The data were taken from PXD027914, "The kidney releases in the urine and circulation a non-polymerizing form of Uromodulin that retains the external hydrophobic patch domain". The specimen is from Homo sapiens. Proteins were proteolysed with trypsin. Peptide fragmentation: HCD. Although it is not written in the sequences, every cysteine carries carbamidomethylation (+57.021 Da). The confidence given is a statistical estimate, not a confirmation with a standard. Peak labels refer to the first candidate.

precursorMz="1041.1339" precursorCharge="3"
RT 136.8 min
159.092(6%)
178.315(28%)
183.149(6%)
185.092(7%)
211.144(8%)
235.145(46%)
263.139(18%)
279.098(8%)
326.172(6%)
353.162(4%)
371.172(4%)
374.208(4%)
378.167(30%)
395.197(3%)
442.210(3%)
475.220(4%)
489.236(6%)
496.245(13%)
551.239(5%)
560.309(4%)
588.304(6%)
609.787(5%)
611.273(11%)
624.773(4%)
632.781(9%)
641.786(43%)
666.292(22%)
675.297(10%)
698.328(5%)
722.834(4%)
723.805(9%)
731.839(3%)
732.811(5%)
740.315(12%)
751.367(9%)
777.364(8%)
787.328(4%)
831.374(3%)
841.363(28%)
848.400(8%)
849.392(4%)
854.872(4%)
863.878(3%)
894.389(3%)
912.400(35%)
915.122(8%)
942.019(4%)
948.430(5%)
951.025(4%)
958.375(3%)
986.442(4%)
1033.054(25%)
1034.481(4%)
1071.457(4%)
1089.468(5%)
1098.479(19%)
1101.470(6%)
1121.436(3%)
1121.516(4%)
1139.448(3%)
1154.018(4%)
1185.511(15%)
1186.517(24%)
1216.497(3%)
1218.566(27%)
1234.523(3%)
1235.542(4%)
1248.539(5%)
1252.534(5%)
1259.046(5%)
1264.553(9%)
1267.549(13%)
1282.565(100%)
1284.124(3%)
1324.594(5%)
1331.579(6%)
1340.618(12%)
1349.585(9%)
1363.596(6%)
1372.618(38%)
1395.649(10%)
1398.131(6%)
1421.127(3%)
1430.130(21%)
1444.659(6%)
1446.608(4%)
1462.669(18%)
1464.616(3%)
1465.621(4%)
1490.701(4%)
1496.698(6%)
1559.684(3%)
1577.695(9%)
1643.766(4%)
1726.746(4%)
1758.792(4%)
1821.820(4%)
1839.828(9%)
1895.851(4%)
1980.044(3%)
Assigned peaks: 395.197 -> y3, 496.245 -> y4, 611.273 -> y5, 740.315 -> y6, 841.363 -> y7, 912.400 -> y8, 1098.479 -> y9, 1185.511 -> y10, 1282.565 -> y11, 641.786 -> y11^2+, 1395.649 -> y12, 698.328 -> y12^2+, 1496.698 -> y13, 1643.766 -> y14, 1758.792 -> y15, 1895.851 -> y16, 948.430 -> y16^2+, 1267.549 -> y21^2+, 1372.618 -> y23^2+, 1430.130 -> y24^2+, 263.139 -> b2, 378.167 -> b3, 475.220 -> b4, 588.304 -> b5, 751.367 -> b6, 1363.596 -> b11, 1726.746 -> b14, 863.878 -> b14^2+, 1839.828 -> b15, 777.364 -> y7-64, 848.400 -> y8-64, 894.389 -> y8-18, 1034.481 -> y9-64, 1121.516 -> y10-64, 1218.566 -> y11-64, 1264.553 -> y11-18, 609.787 -> y11-64^2+, 632.781 -> y11-18^2+, 1235.542 -> y21-64^2+, 1259.046 -> y21-17^2+, 1340.618 -> y23-64^2+, 1398.131 -> y24-64^2+, 1421.127 -> y24-18^2+, 854.872 -> b14-18^2+, 1821.820 -> b15-18, 235.145 -> a2, 560.309 -> a5, 183.149 -> internal PL-28, 185.092 -> internal PS, 211.144 -> internal PL, 279.098 -> internal YD, 326.172 -> internal DPL, 353.162 -> internal PSW-18, 371.172 -> internal PSW, 374.208 -> internal PLY, 442.210 -> internal PSWA, 489.236 -> internal YDPL, 159.092 -> Imm-W
Possible identities:
1. VYDPLYCESVHN(+0.98)FTLPSWATEDTM(+15.99)TK (99%)
Chemical formula: C139H201N31O47S2
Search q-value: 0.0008
Source protein: Prostatic acid phosphatase (ACP3, P15309)
Location: 209-234
Organism: Homo sapiens
Neutral mass: 3120.380 Da
Order not shown by the fragments: V1-Y2, C7-V10, M24-K26